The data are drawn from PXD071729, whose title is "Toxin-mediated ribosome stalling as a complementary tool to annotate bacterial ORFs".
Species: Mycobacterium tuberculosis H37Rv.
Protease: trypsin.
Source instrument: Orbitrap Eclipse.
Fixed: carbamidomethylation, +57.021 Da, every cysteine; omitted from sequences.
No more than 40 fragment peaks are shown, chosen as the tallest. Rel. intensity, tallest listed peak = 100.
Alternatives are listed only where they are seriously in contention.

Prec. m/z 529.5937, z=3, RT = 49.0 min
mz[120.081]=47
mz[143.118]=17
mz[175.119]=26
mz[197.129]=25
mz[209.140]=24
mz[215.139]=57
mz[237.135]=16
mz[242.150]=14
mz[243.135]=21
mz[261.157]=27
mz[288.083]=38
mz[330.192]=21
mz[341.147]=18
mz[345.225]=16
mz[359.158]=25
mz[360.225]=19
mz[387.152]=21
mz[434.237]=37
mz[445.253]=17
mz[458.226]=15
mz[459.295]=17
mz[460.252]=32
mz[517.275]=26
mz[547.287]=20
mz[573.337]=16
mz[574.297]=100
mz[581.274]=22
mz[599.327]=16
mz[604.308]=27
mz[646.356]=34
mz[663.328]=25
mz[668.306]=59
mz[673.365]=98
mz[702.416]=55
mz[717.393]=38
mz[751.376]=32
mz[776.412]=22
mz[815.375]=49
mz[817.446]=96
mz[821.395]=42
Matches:
* ADKDPAEADTIDAVR - probable
Chemical formula: C65H107N19O27
Monoisotopic mass: 1585.7584 Da
Precursor error: +0.6 ppm
Backbone bonds with an ion: 4 of 14
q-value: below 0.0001
Measured neutral mass: 1585.759 Da
Peak assignments:
mz[120.081]=47 [?]
mz[143.118]=17 [?]
mz[175.119]=26 [y1]
mz[197.129]=25 [?]
mz[209.140]=24 [?]
mz[215.139]=57 [?]
mz[237.135]=16 [?]
mz[242.150]=14 [?]
mz[243.135]=21 [?]
mz[261.157]=27 [?]
mz[288.083]=38 [?]
mz[330.192]=21 [?]
mz[341.147]=18 [?]
mz[345.225]=16 [y3]
mz[359.158]=25 [?]
mz[360.225]=19 [?]
mz[387.152]=21 [?]
mz[434.237]=37 [?]
mz[445.253]=17 [?]
mz[458.226]=15 [?]
mz[459.295]=17 [?]
mz[460.252]=32 [y4]
mz[517.275]=26 [?]
mz[547.287]=20 [?]
mz[573.337]=16 [y5]
mz[574.297]=100 [?]
mz[581.274]=22 [?]
mz[599.327]=16 [?]
mz[604.308]=27 [?]
mz[646.356]=34 [?]
mz[663.328]=25 [?]
mz[668.306]=59 [?]
mz[673.365]=98 [?]
mz[702.416]=55 [?]
mz[717.393]=38 [?]
mz[751.376]=32 [?]
mz[776.412]=22 [?]
mz[815.375]=49 [?]
mz[817.446]=96 [?]
mz[821.395]=42 [?]
Another precursor seems to contribute: ELFSM[Oxidation]SATR, 2+, precursor 529.25. Ions: b2 243.135, y4 434.237, y5 581.274, y6 668.306, y7 815.375